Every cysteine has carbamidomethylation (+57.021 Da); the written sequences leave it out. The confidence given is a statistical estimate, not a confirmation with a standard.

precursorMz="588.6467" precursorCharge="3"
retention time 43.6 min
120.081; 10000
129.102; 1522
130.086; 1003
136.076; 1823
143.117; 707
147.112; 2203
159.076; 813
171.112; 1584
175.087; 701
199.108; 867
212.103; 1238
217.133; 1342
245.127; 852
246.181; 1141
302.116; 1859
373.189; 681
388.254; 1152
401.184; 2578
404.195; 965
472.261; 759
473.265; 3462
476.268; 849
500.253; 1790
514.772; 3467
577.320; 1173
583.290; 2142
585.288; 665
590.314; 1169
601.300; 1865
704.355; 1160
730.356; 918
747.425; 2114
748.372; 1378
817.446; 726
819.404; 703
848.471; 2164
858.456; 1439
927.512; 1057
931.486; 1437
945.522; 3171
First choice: PGM[Oxidation]VVTFAPTGLTTEVK
Match confidence: highly likely, 95%
Modified residues: oxidation on M3
Calculated mass: 1762.9175 Da
Observed mass: 1762.918 Da
Order not fixed by the main ion series: P1-M3, G11-L12, T14-E15
Explained peaks: y1 +K (147.112), y2 +V (246.181), y4 +TE (476.268), y5 +T (577.320), y7 +GL (747.425), y8 +T (848.471), y9 +P (945.522), y9++ (473.265), b3 +PGM[Oxidation] (302.116), b4 +V (401.184), b5 +V (500.253), b6 +T (601.300), b7 +F (748.372), b8 +A (819.404), y1-H2O (129.102), y1-NH3 (130.086), y9-H2O (927.512), b6-H2O (583.290), b7-H2O (730.356), a4 (373.189), a5 (472.261), internal GL-CO (143.117), internal TG (159.076), internal GL (171.112), internal PT (199.108), imm. F (120.081)

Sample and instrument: Sample species: Arabidopsis thaliana. The sample: material: anthers; time: flower stage 12-15; genotype: wild type; extract: anti-FLAG immunoprecipitation. Digested with trypsin. Precursors were fragmented using HCD; instrument: LTQ.